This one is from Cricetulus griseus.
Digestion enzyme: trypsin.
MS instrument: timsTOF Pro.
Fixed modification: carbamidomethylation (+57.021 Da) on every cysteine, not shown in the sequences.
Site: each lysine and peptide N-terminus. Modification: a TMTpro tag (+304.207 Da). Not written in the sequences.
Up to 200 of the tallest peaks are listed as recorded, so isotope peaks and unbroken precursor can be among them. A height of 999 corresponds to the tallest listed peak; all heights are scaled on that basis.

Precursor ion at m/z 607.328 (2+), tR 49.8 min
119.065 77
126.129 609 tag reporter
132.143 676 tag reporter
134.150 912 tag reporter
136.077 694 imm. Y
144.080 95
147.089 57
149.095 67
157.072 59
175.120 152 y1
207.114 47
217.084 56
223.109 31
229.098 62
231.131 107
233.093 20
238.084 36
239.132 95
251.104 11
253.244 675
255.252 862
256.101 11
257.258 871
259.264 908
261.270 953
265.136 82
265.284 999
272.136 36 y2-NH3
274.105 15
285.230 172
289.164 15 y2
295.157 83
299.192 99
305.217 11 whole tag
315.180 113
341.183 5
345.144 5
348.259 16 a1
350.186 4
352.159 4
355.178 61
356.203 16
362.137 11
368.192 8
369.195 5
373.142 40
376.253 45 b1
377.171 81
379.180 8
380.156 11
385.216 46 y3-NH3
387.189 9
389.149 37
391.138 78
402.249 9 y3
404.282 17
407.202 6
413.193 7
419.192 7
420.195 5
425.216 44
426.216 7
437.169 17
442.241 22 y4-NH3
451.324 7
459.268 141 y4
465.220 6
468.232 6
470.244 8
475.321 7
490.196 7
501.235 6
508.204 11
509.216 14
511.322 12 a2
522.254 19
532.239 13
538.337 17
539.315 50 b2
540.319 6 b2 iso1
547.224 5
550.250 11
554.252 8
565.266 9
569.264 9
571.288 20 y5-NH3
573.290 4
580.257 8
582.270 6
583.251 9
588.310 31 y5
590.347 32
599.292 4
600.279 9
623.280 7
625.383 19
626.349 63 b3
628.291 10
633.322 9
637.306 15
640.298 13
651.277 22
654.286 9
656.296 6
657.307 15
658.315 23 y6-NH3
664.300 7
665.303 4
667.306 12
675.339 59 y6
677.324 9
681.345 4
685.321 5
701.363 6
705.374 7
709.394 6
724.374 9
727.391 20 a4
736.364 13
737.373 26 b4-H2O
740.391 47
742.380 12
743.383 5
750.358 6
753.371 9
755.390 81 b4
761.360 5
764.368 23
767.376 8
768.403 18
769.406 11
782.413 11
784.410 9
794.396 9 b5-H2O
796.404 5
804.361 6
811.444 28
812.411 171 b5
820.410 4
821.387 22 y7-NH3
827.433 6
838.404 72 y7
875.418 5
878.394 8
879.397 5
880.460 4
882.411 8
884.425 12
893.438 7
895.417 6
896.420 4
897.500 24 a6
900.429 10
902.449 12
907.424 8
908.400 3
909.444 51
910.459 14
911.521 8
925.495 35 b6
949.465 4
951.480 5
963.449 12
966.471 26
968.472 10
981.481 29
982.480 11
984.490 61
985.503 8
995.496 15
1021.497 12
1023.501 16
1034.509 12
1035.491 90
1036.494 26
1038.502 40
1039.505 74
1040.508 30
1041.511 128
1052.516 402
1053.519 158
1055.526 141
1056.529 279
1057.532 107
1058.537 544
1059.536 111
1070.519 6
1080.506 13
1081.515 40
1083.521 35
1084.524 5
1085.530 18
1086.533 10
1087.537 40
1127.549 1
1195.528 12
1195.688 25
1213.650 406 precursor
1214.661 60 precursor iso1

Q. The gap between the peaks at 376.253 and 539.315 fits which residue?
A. The separation is 163.062, consistent with tyrosine (Y) at residue mass 163.063.

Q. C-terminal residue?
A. The residue is arginine (R).

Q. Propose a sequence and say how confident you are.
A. AYSEGINR - very high

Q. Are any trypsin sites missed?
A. None present.

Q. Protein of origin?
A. Citrate synthase (Cs, A0A9J7F5P3), residues 184 to 191; number of other genes with the same peptide: 1.

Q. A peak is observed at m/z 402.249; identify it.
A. m/z 402.249 corresponds to y3, i.e. the last 3 residues (INR), charge 1+.